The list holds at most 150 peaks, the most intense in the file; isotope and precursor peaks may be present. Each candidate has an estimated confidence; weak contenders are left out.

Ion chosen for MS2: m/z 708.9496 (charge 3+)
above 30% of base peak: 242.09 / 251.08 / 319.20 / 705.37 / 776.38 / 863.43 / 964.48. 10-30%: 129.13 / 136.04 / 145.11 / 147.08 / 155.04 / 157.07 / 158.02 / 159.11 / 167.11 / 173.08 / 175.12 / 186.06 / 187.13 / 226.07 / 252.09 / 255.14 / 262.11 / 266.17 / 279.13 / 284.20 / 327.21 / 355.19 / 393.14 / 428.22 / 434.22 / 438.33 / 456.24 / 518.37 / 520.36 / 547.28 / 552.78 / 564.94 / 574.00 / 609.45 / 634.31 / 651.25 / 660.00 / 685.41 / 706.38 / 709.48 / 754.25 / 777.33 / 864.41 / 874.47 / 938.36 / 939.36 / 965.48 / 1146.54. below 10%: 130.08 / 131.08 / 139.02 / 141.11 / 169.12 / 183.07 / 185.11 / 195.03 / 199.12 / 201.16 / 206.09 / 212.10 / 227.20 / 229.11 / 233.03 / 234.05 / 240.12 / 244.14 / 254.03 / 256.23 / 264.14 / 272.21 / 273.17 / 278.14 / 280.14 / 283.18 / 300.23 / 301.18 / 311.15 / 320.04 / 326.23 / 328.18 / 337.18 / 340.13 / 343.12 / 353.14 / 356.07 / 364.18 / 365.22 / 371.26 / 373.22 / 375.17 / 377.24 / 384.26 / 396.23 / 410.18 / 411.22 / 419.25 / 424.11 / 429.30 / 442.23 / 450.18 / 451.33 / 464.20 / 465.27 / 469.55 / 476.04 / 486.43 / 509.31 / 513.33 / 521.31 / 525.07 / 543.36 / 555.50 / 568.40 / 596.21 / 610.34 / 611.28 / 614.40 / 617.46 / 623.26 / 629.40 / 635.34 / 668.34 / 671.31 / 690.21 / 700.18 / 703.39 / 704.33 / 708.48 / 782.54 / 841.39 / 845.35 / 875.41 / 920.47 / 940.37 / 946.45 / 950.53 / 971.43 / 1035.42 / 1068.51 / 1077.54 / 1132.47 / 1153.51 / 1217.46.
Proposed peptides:
#1 DYNASASTIS(+79.97)PPSSM(+15.99)EEDK (prob. 95%)
Modifications: phosphorylation on S10 and oxidation on M15
Calculated mass: 2123.8242 Da
Precursor mass error: +1.3 ppm
Explained intensity: 20%
Backbone bonds with an ion: 10 of 18
Precursor neutral mass: 2123.827 Da
Residues whose order the peaks leave open: D1-Y2, S5-S10, S14-M15
Explained peaks: 129.13 (y1-H2O) | 136.04 (immonium Y) | 147.08 (y1) | 244.14 (y2-H2O) | 251.08 (a2) | 262.11 (y2) | 279.13 (b2) | 365.22 (a3) | 375.17 (b3-H2O) | 393.14 (b3) | 464.20 (b4) | 518.37 (y9^2) | 520.36 (y4) | 609.45 (y11-H3PO4^2) | 660.00 (y12-H3PO4^2) | 754.25 (y6) | 841.39 (y7) | 938.36 (y8) | 939.36 (y8 iso1) | 1035.42 (y9)

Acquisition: The sample under study is from Mus musculus. The data come from Orbitrap Fusion Lumos. Fragment tolerance: 0.5 m/z.